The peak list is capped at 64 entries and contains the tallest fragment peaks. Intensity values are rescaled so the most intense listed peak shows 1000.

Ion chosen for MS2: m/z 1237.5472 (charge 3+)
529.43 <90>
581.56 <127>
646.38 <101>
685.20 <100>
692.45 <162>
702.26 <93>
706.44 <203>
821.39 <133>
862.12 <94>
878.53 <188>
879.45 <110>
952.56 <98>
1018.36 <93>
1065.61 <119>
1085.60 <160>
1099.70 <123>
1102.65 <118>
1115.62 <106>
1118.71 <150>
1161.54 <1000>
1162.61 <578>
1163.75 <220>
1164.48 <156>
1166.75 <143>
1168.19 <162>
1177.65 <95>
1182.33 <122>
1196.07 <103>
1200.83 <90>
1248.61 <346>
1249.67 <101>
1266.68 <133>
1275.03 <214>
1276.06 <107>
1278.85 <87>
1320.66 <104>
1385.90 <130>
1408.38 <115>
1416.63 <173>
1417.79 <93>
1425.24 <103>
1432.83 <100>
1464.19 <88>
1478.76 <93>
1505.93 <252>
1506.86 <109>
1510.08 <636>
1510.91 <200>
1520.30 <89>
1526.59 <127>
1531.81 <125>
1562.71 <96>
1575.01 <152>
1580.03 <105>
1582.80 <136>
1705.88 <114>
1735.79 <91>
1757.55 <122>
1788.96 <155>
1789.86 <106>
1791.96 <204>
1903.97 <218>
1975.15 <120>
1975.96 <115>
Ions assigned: 1161.54 y11 | 1510.08 y27^2+ | 1162.61 y11 13C | 1248.61 y12 | 1903.97 b16 | 1275.03 b22^2+ | 706.44 y6 | 878.53 y8 | 1416.63 b25^2+ | 692.45 b6 | 1085.60 b10-H2O | 1266.68 b11 | 821.39 y7 | 581.56 y11^2+ | 1975.15 b17 | 1975.96 b17 13C | 879.45 y8 13C | 1432.83 y25^2+ | 952.56 b16^2+ | 1735.79 y16 | 529.43 b5
Best candidate: ADDKVYPGEQYTYM[+15.9949]LLATEEQSPGEGDGNC[+57.0215]VTR selected as M+1
ID confidence: fairly high
Other candidates: none
Mods: oxidation on M14 and carbamidomethylation on C30
Formula: C156H237N41O60S2
Explained intensity: 49%
Protein: Ceruloplasmin (CP, P00450)
Residues: 145-177
Protein's organism: Homo sapiens
Neutral mass: 3709.620 Da (M+1 peak)

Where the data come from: The sample analysed here came from Homo sapiens. Recorded for this sample: material: blood plasma, immunodepleted of 14 abundant proteins. Protein cleavage by trypsin. Acquisition: CID on LTQ Orbitrap Elite. MS2 resolution: low (0.5 m/z tolerance).